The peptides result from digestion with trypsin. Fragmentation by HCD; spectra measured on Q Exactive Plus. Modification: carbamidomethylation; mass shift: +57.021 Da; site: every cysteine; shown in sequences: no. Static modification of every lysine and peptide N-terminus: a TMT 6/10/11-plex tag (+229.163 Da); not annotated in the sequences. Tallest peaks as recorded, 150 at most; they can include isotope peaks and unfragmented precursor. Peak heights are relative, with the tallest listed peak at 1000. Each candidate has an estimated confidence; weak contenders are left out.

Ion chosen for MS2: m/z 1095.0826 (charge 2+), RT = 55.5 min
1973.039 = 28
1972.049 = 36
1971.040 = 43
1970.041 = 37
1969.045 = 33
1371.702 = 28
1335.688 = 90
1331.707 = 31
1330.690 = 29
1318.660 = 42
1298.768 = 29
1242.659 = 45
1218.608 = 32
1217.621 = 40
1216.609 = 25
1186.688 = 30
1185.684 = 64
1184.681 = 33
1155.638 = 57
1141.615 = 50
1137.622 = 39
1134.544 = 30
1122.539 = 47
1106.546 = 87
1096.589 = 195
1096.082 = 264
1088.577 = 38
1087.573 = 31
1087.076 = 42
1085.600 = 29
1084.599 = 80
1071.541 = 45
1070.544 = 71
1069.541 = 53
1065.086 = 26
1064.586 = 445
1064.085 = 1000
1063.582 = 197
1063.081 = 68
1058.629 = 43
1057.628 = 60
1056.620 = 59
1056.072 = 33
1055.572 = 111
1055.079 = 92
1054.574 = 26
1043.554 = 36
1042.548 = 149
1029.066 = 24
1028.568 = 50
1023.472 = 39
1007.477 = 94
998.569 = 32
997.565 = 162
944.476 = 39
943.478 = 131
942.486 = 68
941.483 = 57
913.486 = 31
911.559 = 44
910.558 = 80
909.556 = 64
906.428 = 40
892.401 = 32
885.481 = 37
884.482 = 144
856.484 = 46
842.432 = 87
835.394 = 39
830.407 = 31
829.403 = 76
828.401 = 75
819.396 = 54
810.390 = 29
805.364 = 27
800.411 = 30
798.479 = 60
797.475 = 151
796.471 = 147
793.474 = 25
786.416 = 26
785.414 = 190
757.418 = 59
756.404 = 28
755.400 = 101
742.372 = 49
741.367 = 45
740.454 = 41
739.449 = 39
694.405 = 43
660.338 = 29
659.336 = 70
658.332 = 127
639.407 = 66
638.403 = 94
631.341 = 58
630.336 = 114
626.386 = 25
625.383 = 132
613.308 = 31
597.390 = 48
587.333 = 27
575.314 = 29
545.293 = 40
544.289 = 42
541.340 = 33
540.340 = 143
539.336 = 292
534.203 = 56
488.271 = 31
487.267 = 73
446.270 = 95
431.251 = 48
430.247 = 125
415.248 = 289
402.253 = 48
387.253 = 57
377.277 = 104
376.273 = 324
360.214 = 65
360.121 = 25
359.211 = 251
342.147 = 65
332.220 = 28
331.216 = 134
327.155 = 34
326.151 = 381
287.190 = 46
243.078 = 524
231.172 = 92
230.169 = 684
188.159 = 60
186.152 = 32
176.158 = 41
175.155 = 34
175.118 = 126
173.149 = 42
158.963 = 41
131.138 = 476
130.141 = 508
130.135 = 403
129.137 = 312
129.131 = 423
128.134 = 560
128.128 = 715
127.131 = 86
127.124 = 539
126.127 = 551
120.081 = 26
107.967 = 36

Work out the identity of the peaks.
376.273 y1; 539.336 y2; 638.403 y3; 739.449 y4; 796.471 y5; 909.556 y6; 1056.620 y7; 1184.681 y8; 359.211 b1; 430.247 b2; 487.267 b3; 544.289 b4; 658.332 b5; 805.364 b6; 892.401 b7; 757.418 y11-H2O²⁺; 741.367 b6-CH4SO; 828.401 b7-CH4SO; 941.483 b8-CH4SO; 1069.541 b9-CH4SO; 1216.609 b10-CH4SO; 331.216 a1; 402.253 a2; 630.336 a5; 1063.081 p-CH4SO²⁺; 120.081 immonium F; 230.169 intact tag; 126.127 tag reporter; 127.124 tag reporter; 127.131 tag reporter; 128.128 tag reporter; 128.134 tag reporter; 129.131 tag reporter; 129.137 tag reporter; 130.135 tag reporter; 130.141 tag reporter; 131.138 tag reporter; 231.172 intact tag M+1; 332.220 a1 M+1; 360.214 b1 M+1; 377.277 y1 M+1; 431.251 b2 M+1; 488.271 b3 M+1; 540.340 y2 M+1; 541.340 y2 M+2; 631.341 a5 M+1; 639.407 y3 M+1; 659.336 b5 M+1; 660.338 b5 M+2; 797.475 y5 M+1; 798.479 y5 M+2; 829.403 b7-CH4SO M+1; 830.407 b7-CH4SO M+2; 1057.628 y7 M+1; 1058.629 y7 M+2; 1070.544 b9-CH4SO M+1; 1071.541 b9-CH4SO M+2

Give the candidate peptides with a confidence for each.
1) EAGGNM[Oxidation]SIQFLGTVYK (confidence 0.99)

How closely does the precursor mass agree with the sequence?
The m/z calculates to 1095.0875, so the error is -4.4 ppm.

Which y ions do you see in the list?
y1, y2, y3, y4, y5, y6, y7 and y8.